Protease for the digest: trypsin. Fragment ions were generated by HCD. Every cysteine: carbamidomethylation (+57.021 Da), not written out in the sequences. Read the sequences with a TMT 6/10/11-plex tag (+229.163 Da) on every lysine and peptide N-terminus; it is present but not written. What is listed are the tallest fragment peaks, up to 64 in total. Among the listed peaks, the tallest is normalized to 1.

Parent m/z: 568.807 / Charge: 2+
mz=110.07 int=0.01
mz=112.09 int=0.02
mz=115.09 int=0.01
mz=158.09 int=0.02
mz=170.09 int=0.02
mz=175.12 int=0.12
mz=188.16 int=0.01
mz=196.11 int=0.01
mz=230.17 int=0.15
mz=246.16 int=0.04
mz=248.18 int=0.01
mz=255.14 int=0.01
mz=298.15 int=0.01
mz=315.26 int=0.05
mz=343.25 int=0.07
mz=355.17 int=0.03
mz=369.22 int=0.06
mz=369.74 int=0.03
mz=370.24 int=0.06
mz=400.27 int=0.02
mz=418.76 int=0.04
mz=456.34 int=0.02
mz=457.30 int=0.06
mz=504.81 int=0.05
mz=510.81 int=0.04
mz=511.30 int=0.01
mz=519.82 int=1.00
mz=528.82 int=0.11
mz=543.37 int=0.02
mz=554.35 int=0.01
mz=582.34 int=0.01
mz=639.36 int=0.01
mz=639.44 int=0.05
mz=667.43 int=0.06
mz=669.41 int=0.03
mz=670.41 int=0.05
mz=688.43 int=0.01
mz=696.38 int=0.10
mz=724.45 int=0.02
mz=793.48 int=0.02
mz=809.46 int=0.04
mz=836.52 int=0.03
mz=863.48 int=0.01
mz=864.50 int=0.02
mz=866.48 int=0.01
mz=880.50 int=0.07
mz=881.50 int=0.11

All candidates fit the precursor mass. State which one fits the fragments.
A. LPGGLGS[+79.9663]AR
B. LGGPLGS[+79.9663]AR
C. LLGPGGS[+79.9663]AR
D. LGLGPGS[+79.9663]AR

Which one? B, LGGPLGS[+79.9663]AR. Ion matches (b and y): 6 for A, 8 for B, 6 for C and 6 for D.

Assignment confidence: firm
Fragment ions:
175.12,y1 +R
246.16,y2 +A
343.25,b1 +L
400.27,b2 +G
457.30,b3 +G
554.35,b4 +P
667.43,b5 +L
724.45,b6 +G
158.09,y1-NH3
582.34,y6-H3PO4
639.36,y7-H3PO4
696.38,y8-H3PO4
793.48,b7-H3PO4
315.26,a1
639.44,a5
519.82,precursor-H3PO4²⁺
112.09,imm R-NH3
230.17,cleaved tag